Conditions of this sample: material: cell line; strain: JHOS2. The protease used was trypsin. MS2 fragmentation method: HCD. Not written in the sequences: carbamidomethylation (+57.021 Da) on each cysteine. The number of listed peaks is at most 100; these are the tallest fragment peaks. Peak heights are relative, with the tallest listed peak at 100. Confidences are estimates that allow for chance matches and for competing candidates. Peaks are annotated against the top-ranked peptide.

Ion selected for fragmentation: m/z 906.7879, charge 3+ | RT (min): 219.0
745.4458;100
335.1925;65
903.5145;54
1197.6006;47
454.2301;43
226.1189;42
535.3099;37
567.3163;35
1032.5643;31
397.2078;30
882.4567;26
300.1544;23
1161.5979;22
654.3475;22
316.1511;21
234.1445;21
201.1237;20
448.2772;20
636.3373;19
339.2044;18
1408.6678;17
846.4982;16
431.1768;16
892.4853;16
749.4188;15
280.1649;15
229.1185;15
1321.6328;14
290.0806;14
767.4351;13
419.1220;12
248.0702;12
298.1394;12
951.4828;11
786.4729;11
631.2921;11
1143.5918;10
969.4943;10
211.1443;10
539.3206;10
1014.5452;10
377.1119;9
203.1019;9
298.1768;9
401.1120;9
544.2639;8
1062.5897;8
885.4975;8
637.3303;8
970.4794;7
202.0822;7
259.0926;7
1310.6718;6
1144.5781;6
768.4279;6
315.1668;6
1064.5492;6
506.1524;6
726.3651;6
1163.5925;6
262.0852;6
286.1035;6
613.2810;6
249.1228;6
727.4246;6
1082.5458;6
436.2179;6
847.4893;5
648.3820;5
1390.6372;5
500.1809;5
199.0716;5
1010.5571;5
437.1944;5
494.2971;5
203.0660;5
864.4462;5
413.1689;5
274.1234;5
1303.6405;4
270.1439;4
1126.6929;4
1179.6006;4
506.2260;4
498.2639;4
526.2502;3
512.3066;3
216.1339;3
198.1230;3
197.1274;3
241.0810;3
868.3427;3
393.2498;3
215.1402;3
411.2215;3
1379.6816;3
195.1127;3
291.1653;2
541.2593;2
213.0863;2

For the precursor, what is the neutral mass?
A neutral mass of 2717.342 Da follows from (m/z − 1.00728) × 3.

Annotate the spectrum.
y2 234.1445
y3 335.1925
y4 448.2772
y5 535.3099
y7 745.4458
y8 846.4982
y9 903.5145
y10 1032.5643
y11 1161.5979
y12 1321.6328
y13 1408.6678
b2 226.1189
b3 339.2044
b4 454.2301
b5 567.3163
b6 654.3475
b7 767.4351
b8 882.4567
b9 969.4943
b11 1197.6006
b12 1310.6718
y2-H2O 216.1339
y9-H2O 885.4975
y10-H2O 1014.5452
y11-H2O 1143.5918
y11-NH3 1144.5781
y13-H2O 1390.6372
b4-H2O 436.2179
b6-H2O 636.3373
b7-H2O 749.4188
b8-H2O 864.4462
b9-H2O 951.4828
b10-H2O 1064.5492
b11-H2O 1179.6006
a2 198.1230
a5 539.3206
internal IT-H2O 197.1274
internal LS 201.1237
internal DS 203.0660
internal PL 211.1443
internal IT 215.1402
internal LD 229.1185
internal EE-H2O 241.0810
internal SC 248.0702
internal EE 259.0926
internal CE-CO 262.0852
internal PLS-H2O 280.1649
internal CE 290.0806
internal DLS-H2O 298.1394
internal PLS 298.1768
internal DLS 316.1511
internal SCE 377.1119
internal CEE-H2O 401.1120
internal CEE 419.1220
internal DSLD 431.1768
internal SCEE 506.1524
internal PLSIT 512.3066

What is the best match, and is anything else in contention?
PQLDLSIDSLDLSCEEGTPLSITSK
ID confidence: very strong

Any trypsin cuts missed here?
None present.

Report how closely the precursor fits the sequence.
Computed m/z 906.7845, giving +3.7 ppm error.

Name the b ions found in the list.
b2, b3, b4, b5, b6, b7, b8, b9, b11 and b12.